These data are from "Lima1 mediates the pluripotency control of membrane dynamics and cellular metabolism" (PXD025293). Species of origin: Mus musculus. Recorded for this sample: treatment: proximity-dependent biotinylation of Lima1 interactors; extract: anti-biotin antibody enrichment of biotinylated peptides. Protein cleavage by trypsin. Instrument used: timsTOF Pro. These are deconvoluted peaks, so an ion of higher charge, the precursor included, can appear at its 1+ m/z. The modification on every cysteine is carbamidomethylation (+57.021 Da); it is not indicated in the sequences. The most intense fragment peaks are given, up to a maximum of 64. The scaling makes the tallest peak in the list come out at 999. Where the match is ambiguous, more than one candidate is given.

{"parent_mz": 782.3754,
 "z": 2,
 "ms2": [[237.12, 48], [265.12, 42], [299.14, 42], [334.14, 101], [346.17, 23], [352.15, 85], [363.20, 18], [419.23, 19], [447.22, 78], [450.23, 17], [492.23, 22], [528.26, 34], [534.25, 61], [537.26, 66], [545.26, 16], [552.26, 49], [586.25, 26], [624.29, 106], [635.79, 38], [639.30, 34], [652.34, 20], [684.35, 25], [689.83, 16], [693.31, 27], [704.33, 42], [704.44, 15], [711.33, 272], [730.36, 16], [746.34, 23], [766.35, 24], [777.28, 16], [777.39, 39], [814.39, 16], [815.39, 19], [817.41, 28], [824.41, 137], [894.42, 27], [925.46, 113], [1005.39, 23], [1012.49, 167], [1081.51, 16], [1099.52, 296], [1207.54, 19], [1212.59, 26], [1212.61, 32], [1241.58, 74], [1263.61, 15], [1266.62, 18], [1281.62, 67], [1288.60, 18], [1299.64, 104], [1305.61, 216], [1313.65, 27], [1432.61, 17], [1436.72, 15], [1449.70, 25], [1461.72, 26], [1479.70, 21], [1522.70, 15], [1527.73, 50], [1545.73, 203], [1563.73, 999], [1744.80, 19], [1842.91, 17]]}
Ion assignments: {"363.20": "y3 +STR", "450.23": "y4 +S", "537.26": "y5 +S", "624.29": "y6 +S", "711.33": "y7 +S", "824.41": "y8 +L", "925.46": "y9 +T", "1012.49": "y10 +S", "1099.52": "y11 +S", "1212.61": "y12 +L", "1299.64": "y13 +S", "265.12": "b2 +TY", "352.15": "b3 +S", "552.26": "b5 +LS", "639.30": "b6 +S", "1288.60": "b13", "346.17": "y3-NH3", "693.31": "y7-H2O", "1081.51": "y11-H2O", "1281.62": "y13-H2O", "334.14": "b3-H2O", "447.22": "b4-H2O", "534.25": "b5-H2O", "237.12": "a2"}
Rank 1: TYSLSSTLSSSSSTR (high)
Modified residues: none
Calculated mass: 1562.7424 Da
Precursor error: -3.9 ppm
Explained intensity: 46%
Bonds covered: 12 of 14
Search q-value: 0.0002
Protein match: Cyclin-T1 (Ccnt1, Q9QWV9)
Taxon: Mus musculus
Measured neutral mass: 1562.736 Da
Residues the ladder does not order: T1-Y2, T14-R15